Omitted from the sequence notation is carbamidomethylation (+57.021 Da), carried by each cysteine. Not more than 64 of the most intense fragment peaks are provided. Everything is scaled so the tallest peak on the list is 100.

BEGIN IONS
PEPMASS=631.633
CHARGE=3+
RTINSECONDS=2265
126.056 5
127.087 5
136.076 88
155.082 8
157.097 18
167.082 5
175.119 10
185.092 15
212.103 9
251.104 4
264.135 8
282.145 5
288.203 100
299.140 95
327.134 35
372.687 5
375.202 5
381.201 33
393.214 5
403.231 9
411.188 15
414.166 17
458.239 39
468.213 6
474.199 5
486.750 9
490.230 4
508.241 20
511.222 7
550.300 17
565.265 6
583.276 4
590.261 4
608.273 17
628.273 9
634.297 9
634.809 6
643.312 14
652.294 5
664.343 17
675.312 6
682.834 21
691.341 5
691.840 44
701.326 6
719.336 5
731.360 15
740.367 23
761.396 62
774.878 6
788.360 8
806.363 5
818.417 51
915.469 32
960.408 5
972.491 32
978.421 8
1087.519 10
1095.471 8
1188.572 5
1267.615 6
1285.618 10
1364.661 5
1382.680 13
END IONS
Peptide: YYSPPPTN[Deamidated]GPGPNFDLR
Est. probability: 99%
Monoisotopic mass: 1891.8741 Da
Backbone bonds with an ion: 15 of 16
Protein's organism: Homo sapiens
Labelled peaks:
175.119 → y(1)
288.203 → y(2)
403.231 → y(3)
550.300 → y(4)
664.343 → y(5)
761.396 → y(6)
381.201 → y(6)++
818.417 → y(7)
915.469 → y(8)
458.239 → y(8)++
972.491 → y(9)
486.750 → y(9)++
1087.519 → y(10)
1188.572 → y(11)
1285.618 → y(12)
643.312 → y(12)++
1382.680 → y(13)
691.840 → y(13)++
740.367 → y(14)++
327.134 → b(2)
414.166 → b(3)
511.222 → b(4)
608.273 → b(5)
978.421 → b(9)
372.687 → y(6)-NH3++
1267.615 → y(12)-H2O
1364.661 → y(13)-H2O
682.834 → y(13)-H2O++
731.360 → y(14)-H2O++
774.878 → y(15)-H2O++
590.261 → b(5)-H2O
788.360 → b(7)-H2O
960.408 → b(9)-H2O
299.140 → a(2)
127.087 → internal GP-CO
155.082 → internal GP
157.097 → internal SP-CO
167.082 → internal SP-H2O
185.092 → internal SP
212.103 → internal PN
251.104 → internal YS
264.135 → internal SPP-H2O
282.145 → internal SPP
393.214 → internal PPPT
411.188 → internal PPTN[Deamidated]
468.213 → internal PPTN[Deamidated]G
474.199 → internal PNFD
490.230 → internal NFDL
508.241 → internal PPPTN[Deamidated]
565.265 → internal PPPTN[Deamidated]G
628.273 → internal PGPNFD
136.076 → immonium Y

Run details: The sample was taken from Homo sapiens. Enzyme: trypsin. Fragmentation | HCD.